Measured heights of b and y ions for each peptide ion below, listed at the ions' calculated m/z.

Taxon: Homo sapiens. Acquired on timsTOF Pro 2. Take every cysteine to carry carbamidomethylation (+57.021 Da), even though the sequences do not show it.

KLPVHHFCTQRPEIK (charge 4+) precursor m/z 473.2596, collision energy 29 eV
242.186;45.6[b2] 385.730;94.9[y6^2+] 438.307;39.5[b4] 486.292;40.5[y4] 589.803;100.0[y9^2+] 658.332;44.1[y10^2+] 726.862;47.2[y11^2+] 770.452;35.9[y6] 776.396;46.1[y12^2+] 1031.530;38.5[y8]
1178.599;46.7[y9]

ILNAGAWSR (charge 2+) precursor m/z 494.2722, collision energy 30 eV
341.218;61.1[b3] 448.230;25.0[y3] 519.267;44.4[y4] 576.289;40.7[y5] 647.326;51.9[y6] 761.369;100.0[y7] 874.453;51.4[y8]

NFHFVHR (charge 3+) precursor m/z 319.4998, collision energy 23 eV
262.119;75.5[b2] 312.178;87.5[y2] 323.161;40.4[b5^2+] 348.190;46.1[y5^2+] 411.246;99.5[y3] 421.725;46.1[y6^2+] 558.315;100.0[y4] 645.314;27.4[b5] 695.374;36.1[y5]

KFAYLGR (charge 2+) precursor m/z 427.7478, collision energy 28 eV
276.171;27.1[b2] 345.224;27.8[y3] 347.208;22.9[b3] 508.288;64.6[y4] 510.271;7.6[b4] 579.325;87.5[y5] 726.393;100.0[y6]

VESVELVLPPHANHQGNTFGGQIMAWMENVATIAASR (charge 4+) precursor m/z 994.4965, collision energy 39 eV
333.188;61.3[y3] 404.225;75.5[y4] 517.309;100.0[y5] 544.261;35.5[b5] 618.357;42.6[y6] 674.838;65.8[y12^2+] 689.394;65.8[y7] 756.414;37.4[b7] 788.462;21.3[y8] 869.498;43.9[b8]
902.505;39.4[y9] 961.990;85.8[b18^2+] 1031.548;29.0[y10] 1134.549;49.7[y21^2+] 1162.589;28.4[y11] 1278.637;82.6[b24^2+] 1314.155;72.9[b25^2+]

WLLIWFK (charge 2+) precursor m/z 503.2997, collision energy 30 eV
480.261;100.0[y3] 526.339;30.0[b4] 593.345;30.0[y4] 706.429;87.2[y5] 819.513;74.3[y6]

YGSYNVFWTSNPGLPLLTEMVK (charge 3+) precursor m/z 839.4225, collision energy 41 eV
304.160;45.8[y5^2+] 377.222;40.2[y3] 417.244;43.6[y7^2+] 465.770;93.8[y8^2+] 506.264;94.4[y4] 522.312;69.8[y9^2+] 585.230;100.0[b5] 599.349;55.9[y11^2+] 607.312;77.1[y5] 656.371;39.1[y12^2+]
684.299;92.2[b6] 720.396;31.8[y6] 750.411;54.7[y14^2+] 831.367;36.3[b7] 833.480;38.0[y7] 843.450;38.0[y15^2+] 916.984;54.2[y16^2+] 930.533;91.6[y8] 966.519;33.0[y17^2+] 1017.446;10.6[b8]
1043.617;33.5[y9] 1100.638;10.1[y10] 1118.494;53.6[b9] 1148.588;32.4[y20^2+] 1197.691;92.7[y11] 1205.526;12.3[b10] 1311.734;14.0[y12] 1319.569;26.8[b11] 1416.622;19.6[b12] 1473.643;34.6[b13]
1586.727;5.6[b14]

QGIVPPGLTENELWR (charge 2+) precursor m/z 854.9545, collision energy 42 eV
299.171;78.5[b3] 361.198;64.5[y2] 398.240;100.0[b4] 474.282;47.7[y3] 495.293;43.6[b5] 762.451;56.4[b8] 846.410;63.8[y6] 947.458;55.7[y7] 1060.542;40.9[y8] 1117.564;30.2[y9]
1214.616;87.9[y10] 1235.627;48.3[b12] 1311.669;47.0[y11] 1410.738;37.6[y12]

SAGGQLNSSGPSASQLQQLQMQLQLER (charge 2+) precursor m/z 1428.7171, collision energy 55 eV
545.304;51.8[y4] 786.447;85.4[y6] 802.369;89.1[b9] 917.487;63.6[y7] 1045.546;100.0[y8]